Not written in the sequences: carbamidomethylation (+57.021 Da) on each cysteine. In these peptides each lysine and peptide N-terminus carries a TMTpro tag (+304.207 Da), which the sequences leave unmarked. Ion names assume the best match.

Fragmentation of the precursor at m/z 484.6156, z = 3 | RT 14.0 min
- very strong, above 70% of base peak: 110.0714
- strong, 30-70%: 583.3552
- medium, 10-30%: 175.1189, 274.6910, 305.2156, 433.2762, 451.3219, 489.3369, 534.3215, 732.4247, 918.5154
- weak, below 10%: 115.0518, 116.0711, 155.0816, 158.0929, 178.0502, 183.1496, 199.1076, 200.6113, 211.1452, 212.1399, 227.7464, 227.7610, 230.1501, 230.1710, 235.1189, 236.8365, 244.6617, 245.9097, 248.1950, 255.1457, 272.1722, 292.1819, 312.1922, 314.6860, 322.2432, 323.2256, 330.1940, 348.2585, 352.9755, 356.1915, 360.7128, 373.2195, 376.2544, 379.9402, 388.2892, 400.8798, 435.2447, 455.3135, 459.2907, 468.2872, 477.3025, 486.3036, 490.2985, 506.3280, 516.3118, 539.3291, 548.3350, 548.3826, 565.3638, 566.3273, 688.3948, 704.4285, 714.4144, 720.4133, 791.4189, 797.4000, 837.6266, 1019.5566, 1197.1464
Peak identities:
ion	m/z
y1 +R	175.1189
y2 +P	272.1722
y3 +T	373.2195
y4 +L	486.3036
y5 +P	583.3552
y5^2+	292.1819
y6 +H	720.4133
y6^2+	360.7128
y8 +PT	918.5154
y9 +T	1019.5566
b1 +Q	433.2762
b2 +T	534.3215
b4 +PT	732.4247
b5^2+ +H	435.2447
y1-NH3	158.0929
y2-NH3	255.1457
y3-NH3	356.1915
y4-H2O	468.2872
y5-NH3	566.3273
b2-H2O	516.3118
b4-H2O	714.4144
a2	506.3280
a4	704.4285
int. PL-CO	183.1496
int. TP	199.1076
int. PL	211.1452
int. HP	235.1189
int. PLT	312.1922
immonium H	110.0714
intact tag	305.2156
Rank 1: QTPTHPLTPR
Posterior probability: 99%
Molecular formula: C58[13C]7H107N17[15N]2O18 | Calculated mass: 1450.8217 Da | Precursor error: +2.2 ppm | Explained intensity: 66% | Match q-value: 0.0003 | Protein: Origin recognition complex subunit 1 (ORC1, Q13415) | Organism: Homo sapiens | Precursor neutral mass: 1450.825 Da | Order not fixed by the main ion series: P3-T4

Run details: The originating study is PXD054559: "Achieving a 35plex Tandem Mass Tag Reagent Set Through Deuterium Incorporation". Sample source (organism): Homo sapiens. The digesting enzyme was trypsin. Fragmented by HCD.